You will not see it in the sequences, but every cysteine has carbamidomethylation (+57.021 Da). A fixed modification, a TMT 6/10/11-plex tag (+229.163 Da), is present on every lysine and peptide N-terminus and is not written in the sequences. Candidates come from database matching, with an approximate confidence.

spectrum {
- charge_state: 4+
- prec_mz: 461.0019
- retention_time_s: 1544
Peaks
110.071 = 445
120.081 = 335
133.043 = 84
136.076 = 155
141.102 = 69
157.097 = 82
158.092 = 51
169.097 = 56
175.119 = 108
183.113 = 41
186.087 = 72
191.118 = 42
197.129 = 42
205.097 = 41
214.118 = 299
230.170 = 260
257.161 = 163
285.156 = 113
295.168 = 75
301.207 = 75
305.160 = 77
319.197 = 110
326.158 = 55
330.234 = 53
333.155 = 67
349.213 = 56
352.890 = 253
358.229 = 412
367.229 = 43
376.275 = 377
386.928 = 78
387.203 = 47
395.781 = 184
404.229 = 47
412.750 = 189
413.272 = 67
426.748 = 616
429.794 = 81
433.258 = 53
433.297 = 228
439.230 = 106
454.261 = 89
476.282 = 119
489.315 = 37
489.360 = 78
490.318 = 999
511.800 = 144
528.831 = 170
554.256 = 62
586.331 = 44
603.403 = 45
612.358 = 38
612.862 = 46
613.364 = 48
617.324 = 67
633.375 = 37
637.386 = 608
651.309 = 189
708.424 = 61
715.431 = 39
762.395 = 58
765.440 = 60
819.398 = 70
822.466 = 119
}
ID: RETVHVAPAPDTYR [0.99]
Elemental formula: C78[13C]4H130N23[15N]O24 | Explained intensity: 27% | Protein match: Ethanolamine-phosphate phospho-lyase (Etnppl, Q8BWU8) | Taxon: Mus musculus | Residues whose order the peaks leave open: R1-V4, P8-A9, T12-Y13
Annotated peaks:
m/z 175.119: y1
m/z 439.230: y3
m/z 554.256: y4
m/z 651.309: y5
m/z 326.158: y5^2
m/z 819.398: y7
m/z 715.431: b4
m/z 426.748: b5^2
m/z 476.282: b6^2
m/z 511.800: b7^2
m/z 158.092: y1-NH3
m/z 349.213: b4-H2O^2
m/z 110.071: imm. H
m/z 136.076: imm. Y
m/z 230.170: tag ion

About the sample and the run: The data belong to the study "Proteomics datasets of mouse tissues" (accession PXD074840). The sample originates from Mus musculus. Tissue-resolved proteome and N-glycoproteome atlas of adult male and female C57BL/6N mice across many tissues. Each tissue was analysed as a TMT 11-plex set of five males and five females plus a pooled reference. Conditions of this sample: strain: C57BL/6N; sex: male and female mixed in TMT set. Digest: trypsin. The measurements used Orbitrap Exploris 240 as the mass spectrometer and HCD for fragmentation.